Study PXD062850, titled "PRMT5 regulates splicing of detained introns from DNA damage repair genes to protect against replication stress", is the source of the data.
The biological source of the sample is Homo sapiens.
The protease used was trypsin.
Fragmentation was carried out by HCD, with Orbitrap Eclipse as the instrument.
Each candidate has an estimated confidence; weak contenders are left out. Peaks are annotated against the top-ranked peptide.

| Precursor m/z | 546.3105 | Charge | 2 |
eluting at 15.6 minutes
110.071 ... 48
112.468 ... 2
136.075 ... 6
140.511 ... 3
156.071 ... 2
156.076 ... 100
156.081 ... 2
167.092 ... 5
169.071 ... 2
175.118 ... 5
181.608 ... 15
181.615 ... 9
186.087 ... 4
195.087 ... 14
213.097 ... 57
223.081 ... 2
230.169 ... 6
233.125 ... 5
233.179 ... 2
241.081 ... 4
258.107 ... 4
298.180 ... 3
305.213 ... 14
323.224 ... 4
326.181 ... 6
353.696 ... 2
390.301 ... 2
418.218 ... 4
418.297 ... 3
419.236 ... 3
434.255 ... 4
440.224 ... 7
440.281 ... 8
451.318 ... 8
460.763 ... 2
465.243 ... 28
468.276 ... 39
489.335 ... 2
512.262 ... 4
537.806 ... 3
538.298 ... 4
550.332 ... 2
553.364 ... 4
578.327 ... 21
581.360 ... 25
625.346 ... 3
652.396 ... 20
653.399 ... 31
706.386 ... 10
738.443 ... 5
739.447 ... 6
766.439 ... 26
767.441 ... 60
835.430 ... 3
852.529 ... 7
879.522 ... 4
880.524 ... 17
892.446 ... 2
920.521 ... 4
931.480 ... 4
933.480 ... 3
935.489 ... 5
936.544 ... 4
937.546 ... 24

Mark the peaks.
156.076 y1 +H; 213.097 y2 +G; 326.181 y3 +L; 440.224 y4 +N; 468.276 b1 +[TMTpro]-Y; 581.360 b2 +I; 652.396 b3 +A; 766.439 b4 +N; 879.522 b5 +L; 936.544 b6 +G; 195.087 y2-18; 440.281 a1; 553.364 a2; 738.443 a4; 186.087 AN internal; 110.071 immonium H; 136.075 immonium Y; 305.213 whole tag

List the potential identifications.
[TMTpro]-YIANLGH
ID confidence: very high, 99%
Other possibilities: n/a

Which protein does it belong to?
Uroporphyrinogen decarboxylase (UROD, P06132), residues 333 to 339.

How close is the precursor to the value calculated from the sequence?
The computed m/z is 546.3121; the error is therefore -2.9 ppm.

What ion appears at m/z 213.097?
Peak m/z 213.097 -> y2: the last 2 residues (GH), charge 1+.